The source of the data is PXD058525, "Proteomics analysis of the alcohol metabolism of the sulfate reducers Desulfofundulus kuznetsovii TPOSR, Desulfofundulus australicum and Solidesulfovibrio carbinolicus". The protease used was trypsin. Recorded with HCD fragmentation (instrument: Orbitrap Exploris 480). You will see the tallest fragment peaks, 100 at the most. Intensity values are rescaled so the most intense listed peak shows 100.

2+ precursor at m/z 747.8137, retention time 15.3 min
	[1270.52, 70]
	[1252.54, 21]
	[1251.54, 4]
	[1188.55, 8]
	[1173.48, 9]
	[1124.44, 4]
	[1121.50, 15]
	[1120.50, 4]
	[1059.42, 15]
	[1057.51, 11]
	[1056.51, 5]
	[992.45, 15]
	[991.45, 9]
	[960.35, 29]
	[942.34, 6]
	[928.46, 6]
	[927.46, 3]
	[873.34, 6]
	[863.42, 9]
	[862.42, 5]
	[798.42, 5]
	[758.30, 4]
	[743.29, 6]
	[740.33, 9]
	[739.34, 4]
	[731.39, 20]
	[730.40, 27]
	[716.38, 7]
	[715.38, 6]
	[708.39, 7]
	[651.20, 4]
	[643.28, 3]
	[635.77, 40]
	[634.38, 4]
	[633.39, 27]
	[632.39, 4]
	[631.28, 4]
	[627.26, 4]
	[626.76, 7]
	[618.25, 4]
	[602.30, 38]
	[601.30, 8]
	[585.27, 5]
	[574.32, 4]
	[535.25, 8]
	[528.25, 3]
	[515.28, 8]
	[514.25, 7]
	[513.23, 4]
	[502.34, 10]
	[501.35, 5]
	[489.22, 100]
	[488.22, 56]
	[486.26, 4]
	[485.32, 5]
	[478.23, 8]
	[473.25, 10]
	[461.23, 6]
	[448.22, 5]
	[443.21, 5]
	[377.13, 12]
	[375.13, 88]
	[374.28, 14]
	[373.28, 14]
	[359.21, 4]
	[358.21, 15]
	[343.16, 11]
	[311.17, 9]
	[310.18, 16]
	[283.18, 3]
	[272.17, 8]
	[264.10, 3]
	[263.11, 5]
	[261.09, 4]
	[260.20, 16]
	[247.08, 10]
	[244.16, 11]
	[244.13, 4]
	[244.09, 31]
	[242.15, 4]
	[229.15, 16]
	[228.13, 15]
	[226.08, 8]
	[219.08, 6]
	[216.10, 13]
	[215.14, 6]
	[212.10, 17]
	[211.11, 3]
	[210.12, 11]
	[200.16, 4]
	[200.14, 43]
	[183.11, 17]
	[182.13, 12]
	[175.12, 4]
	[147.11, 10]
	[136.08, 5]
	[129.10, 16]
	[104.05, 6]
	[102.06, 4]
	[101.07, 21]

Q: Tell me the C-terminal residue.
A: It is arginine (R).

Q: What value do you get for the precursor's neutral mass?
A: By the relation M = (m/z − 1.00728) × 2, M is 1493.613 Da.

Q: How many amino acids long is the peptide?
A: Residues: 12.

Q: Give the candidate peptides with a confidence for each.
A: NEMEEM[Oxidation]IENSPR
Posterior probability: 99%

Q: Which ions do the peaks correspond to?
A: 102.06 imm E, 104.05 imm M, 175.12 y1, 216.10 a2, 226.08 b2-H2O, 244.09 b2, 272.17 y2, 359.21 y3, 375.13 b3, 473.25 y4, 585.27 y5-NH3, 602.30 y5, 715.38 y6, 798.42 y7-CH4SO, 862.42 y7, 991.45 y8, 1120.50 y9, 1251.54 y10